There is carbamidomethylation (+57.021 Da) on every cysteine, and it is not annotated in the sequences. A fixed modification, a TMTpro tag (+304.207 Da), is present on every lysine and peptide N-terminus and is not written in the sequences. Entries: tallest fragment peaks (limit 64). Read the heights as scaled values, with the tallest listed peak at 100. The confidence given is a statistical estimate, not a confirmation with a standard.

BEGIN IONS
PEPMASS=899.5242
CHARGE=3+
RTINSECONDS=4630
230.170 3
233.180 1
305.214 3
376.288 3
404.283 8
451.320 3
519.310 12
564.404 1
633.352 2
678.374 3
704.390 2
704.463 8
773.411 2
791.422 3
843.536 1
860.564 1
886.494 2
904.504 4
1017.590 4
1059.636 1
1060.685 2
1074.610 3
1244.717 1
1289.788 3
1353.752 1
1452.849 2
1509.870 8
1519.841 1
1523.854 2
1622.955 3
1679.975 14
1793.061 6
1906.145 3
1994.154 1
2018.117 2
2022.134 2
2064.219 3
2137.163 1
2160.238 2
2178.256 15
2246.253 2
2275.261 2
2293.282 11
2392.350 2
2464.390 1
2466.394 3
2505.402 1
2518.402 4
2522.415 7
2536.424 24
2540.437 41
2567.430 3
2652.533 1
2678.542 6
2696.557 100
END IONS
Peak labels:
305.214	intact tag
376.288	a1+
404.283	b1+
451.320	y1+
519.310	b2+
633.352	b3+
704.390	b4+
704.463	y4+
773.411	b5-H2O+
791.422	b5+
843.536	y5-NH3+
860.564	y5+
886.494	b6-H2O+
904.504	b6+
1017.590	b7+
1060.685	y7+
1074.610	b8+
1244.717	b10+
1289.788	y9+
1452.849	y10+
1509.870	y11+
1622.955	y12+
1679.975	y13+
1793.061	y14+
1906.145	y15+
2064.219	y17+
2160.238	y18-H2O+
2178.256	y18+
2246.253	b19+
2275.261	y19-H2O+
2293.282	y19+
2696.557	prec+
Shortlist:
  VN[+0.9840]NASLIGLGYTQSLRPGVK (high)
PTMs: deamidation on N2 | Chemical formula: C108[13C]14H204N28[15N]4O35 | Theoretical neutral mass: 2695.5518 Da | Mass error: -0.4 ppm | Intensity explained: 68% | Protein match: Non-selective voltage-gated ion channel VDAC3 (Vdac3, Q9R1Z0) | Residues: 237-256 | Residues the ladder does not order: T12-Q13, S14-L15, P17-V19

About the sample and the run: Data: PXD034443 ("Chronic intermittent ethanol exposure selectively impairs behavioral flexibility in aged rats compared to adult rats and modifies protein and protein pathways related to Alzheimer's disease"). Derived from Rattus norvegicus. Recorded for this sample: material: hippocampus; time: young adult (8 weeks old at start); tmt mix: ethanol gavage and water gavage rats; fraction: 15. Proteolytic enzyme: trypsin. The instrument was Q Exactive HF.